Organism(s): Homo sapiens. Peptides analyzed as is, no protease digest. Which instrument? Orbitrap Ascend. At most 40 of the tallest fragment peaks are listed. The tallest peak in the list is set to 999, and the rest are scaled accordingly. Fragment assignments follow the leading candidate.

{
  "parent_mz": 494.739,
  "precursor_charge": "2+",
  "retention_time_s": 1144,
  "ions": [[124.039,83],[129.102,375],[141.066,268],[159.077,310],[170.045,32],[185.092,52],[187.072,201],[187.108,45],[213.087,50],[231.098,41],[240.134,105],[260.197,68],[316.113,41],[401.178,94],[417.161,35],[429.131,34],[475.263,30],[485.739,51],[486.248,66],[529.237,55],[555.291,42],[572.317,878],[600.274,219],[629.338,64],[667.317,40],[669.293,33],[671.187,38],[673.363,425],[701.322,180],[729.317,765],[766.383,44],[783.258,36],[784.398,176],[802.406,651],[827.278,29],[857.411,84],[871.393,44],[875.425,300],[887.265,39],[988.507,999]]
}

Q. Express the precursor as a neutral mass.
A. M = (m/z − 1.00728) × 2 = 987.463 Da.

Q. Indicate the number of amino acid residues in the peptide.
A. 9 residues long.

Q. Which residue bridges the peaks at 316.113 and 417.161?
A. Gap of 101.048 observed, consistent with residue mass 101.048 for threonine (T).

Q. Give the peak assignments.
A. 475.263 y(4), 572.317 y(5) +P, 673.363 y(6) +T, 802.406 y(7) +E, 187.072 b(2) +GE, 316.113 b(3) +E, 417.161 b(4) +T, 871.393 b(8), 187.108 y(2)-H2O, 555.291 y(5)-NH3, 784.398 y(7)-H2O, 159.077 a(2), 213.087 int ET-H2O, 231.098 int ET

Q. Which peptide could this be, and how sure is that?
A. GEETPRNSV
Match confidence: 99%
Probable second peptide in the scan: REDAGAEKI (2+, m/z 494.76): 260.197 y(2), 401.178 b(3), 529.237 b(5), 600.274 b(6), 729.317 b(7), 857.411 b(8)